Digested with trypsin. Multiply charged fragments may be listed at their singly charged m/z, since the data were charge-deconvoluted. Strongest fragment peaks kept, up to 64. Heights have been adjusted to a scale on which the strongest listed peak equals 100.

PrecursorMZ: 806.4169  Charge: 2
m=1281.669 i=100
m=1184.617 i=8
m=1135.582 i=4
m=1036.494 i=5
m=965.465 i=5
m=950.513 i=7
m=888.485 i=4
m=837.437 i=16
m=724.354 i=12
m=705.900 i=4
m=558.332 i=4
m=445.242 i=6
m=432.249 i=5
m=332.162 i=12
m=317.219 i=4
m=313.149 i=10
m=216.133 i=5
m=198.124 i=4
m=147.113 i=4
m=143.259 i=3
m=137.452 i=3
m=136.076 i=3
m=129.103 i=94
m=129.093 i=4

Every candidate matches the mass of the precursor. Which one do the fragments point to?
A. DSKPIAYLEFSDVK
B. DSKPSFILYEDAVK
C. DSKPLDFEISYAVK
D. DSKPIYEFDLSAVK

Answer B: DSKPSFILYEDAVK.

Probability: 0.99
Peaks accounted for:
129.103 y1-H2O
136.076 Imm-Y
147.113 y1
198.124 internal-SK-H2O
216.133 internal-SK
313.149 b3-H2O
317.219 y3
332.162 internal-PSF
432.249 y4
445.242 internal-PSFI
558.332 internal-PSFIL
724.354 y6
837.437 y7
888.485 b8
950.513 y8
1184.617 y10
1281.669 y11